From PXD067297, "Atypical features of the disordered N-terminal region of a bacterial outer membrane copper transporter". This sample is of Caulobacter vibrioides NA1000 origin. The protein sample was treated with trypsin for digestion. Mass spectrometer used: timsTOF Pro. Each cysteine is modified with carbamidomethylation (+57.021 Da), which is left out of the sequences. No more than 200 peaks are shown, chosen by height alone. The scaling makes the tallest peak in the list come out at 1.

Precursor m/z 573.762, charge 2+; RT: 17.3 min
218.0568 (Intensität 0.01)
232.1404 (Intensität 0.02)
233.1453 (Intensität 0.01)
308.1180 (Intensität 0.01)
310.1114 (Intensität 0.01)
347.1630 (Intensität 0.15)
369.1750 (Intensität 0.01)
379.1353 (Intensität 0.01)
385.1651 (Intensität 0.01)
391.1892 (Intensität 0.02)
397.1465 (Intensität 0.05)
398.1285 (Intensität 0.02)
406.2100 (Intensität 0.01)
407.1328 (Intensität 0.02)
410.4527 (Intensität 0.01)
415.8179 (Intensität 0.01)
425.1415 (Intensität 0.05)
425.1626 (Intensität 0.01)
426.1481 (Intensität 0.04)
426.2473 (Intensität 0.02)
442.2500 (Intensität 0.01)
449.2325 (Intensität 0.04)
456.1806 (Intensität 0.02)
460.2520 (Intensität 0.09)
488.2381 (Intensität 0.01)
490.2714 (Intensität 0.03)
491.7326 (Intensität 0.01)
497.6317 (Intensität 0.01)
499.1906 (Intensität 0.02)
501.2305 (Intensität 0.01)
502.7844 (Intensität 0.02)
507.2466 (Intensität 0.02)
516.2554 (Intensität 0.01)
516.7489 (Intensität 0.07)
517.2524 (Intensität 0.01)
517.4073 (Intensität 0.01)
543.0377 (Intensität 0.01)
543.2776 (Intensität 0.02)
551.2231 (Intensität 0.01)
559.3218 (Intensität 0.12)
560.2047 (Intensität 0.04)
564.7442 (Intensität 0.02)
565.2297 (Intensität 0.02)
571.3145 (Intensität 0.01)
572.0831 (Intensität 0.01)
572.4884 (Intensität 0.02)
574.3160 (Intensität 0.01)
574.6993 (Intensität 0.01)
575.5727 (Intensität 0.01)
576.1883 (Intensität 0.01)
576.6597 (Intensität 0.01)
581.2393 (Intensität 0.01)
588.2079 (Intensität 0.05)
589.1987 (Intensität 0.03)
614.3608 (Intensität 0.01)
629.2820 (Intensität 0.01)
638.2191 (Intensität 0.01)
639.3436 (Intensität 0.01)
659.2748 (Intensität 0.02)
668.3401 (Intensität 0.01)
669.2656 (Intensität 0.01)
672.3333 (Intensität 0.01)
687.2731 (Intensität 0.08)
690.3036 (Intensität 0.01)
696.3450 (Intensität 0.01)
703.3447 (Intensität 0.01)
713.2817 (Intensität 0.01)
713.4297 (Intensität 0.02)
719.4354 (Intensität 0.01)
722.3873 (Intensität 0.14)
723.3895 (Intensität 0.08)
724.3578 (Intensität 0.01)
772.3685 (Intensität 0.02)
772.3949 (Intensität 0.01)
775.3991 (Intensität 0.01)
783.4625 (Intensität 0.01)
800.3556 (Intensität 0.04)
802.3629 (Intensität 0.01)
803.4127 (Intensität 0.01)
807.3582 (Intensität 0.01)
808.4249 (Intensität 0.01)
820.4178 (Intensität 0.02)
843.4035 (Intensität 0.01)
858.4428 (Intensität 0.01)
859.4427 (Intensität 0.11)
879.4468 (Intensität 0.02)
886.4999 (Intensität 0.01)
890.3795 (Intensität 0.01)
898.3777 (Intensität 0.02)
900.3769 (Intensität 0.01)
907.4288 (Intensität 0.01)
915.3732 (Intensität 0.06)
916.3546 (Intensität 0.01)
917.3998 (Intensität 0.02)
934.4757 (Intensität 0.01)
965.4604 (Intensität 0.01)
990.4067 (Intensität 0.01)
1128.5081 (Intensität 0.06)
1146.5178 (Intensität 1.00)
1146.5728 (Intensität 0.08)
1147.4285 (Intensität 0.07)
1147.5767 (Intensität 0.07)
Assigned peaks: precursor = 1146.5178, y3 = 347.1630, y6 = 722.3873, y5 = 559.3218, y7 = 859.4427, y4 = 460.2520, b6 = 687.2731, y6 isotope = 723.3895, b8 = 915.3732, b5 = 588.2079, a4 = 397.1465, b4 = 425.1415, b7 = 800.3556, a6 = 659.2748, b4-H2O = 407.1328, y2 = 232.1404, y9-H2O++ = 507.2466, y9++ = 516.2554, b6-H2O = 669.2656
Best match: DGDHYVIN(deam)GR - near certain
PTMs: deamidation on N8; Neutral mass: 1145.509 Da; Stretches of unproven order: G2-D3, G9-R10